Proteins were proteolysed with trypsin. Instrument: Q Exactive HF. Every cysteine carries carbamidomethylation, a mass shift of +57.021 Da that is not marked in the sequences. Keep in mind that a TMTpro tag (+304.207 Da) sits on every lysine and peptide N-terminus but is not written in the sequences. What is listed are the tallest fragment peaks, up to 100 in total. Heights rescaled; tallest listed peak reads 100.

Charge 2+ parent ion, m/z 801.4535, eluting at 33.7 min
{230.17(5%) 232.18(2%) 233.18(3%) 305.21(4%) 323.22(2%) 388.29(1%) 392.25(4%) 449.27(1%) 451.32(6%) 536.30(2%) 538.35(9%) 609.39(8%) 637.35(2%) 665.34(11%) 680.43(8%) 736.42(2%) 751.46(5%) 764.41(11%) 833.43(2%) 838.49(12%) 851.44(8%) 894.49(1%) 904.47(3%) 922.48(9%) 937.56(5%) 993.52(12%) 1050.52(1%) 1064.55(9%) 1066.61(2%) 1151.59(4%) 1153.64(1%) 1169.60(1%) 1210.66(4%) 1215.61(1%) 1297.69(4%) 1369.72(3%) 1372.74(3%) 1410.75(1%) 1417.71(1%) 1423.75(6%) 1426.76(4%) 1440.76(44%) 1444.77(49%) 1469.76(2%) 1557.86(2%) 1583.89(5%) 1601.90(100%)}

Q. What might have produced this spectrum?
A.
#1 SGSEVSAAASK	secure, 99%

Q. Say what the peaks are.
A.
  305.21 cleaved tag
  392.25 b1
  449.27 b2
  451.32 y1
  536.30 b3
  538.35 y2
  609.39 y3
  637.35 a4
  665.34 b4
  680.43 y4
  736.42 a5
  751.46 y5
  764.41 b5
  833.43 b6-H2O
  838.49 y6
  851.44 b6
  894.49 a7
  904.47 b7-H2O
  922.48 b7
  937.56 y7
  993.52 b8
  1064.55 b9
  1066.61 y8
  1151.59 b10
  1153.64 y9
  1210.66 y10
  1601.90 precursor

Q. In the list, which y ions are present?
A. y1, y2, y3, y4, y5, y6, y7, y8, y9 and y10.

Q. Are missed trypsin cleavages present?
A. Zero.

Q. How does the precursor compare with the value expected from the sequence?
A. Calculated m/z: 801.4531; error: +0.4 ppm.